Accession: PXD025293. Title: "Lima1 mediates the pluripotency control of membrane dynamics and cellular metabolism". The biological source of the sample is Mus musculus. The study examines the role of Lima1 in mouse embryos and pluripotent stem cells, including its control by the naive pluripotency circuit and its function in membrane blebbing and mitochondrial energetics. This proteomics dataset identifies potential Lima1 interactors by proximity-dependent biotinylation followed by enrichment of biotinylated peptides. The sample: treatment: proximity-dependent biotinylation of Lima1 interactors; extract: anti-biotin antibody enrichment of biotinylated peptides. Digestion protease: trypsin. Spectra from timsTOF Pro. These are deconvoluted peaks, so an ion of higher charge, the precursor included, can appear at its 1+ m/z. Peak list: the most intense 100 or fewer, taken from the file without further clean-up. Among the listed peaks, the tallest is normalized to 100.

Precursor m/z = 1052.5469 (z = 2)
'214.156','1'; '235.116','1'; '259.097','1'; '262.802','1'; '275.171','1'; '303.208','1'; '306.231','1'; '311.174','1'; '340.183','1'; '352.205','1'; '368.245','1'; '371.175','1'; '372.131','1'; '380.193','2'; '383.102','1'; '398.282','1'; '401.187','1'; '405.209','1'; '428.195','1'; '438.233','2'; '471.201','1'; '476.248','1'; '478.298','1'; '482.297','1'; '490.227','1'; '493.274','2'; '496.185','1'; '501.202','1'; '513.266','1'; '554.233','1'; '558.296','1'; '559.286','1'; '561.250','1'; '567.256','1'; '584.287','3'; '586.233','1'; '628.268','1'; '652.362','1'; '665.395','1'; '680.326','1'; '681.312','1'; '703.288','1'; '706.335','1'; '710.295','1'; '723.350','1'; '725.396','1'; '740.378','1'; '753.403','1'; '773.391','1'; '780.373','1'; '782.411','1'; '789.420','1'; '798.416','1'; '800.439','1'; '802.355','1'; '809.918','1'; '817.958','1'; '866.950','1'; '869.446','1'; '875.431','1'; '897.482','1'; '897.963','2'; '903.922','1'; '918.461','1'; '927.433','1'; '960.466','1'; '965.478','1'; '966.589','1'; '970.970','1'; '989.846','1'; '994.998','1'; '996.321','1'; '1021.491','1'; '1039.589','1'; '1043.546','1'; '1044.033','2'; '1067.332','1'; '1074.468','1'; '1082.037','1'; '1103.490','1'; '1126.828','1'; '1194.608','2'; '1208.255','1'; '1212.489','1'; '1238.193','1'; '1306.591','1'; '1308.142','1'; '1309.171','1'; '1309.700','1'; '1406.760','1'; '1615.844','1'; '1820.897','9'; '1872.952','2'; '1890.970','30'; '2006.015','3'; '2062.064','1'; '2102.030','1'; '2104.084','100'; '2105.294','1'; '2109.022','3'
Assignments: y2 (275.171), b3 (311.174), internal PC[Carbamidomethyl]I (371.175), internal NPC[Carbamidomethyl] (372.131), internal LYQ (405.209), internal PC[Carbamidomethyl]IG (428.195), y3 (438.233), b4 (471.201), b5-NH3 (567.256), b5 (584.287), y5 (652.362), b8-NH3 (780.373), b17-NH3++ (970.970), precursor-H2O++ (1043.546), precursor-NH3++ (1044.033), y9 (1194.608), y11 (1406.760), y16-H2O (1872.952), y16 (1890.970), precursor (2104.084)
Matches:
1. VNPC[Carbamidomethyl]IGGVILFH[Oxidation]ETLYQK 0.35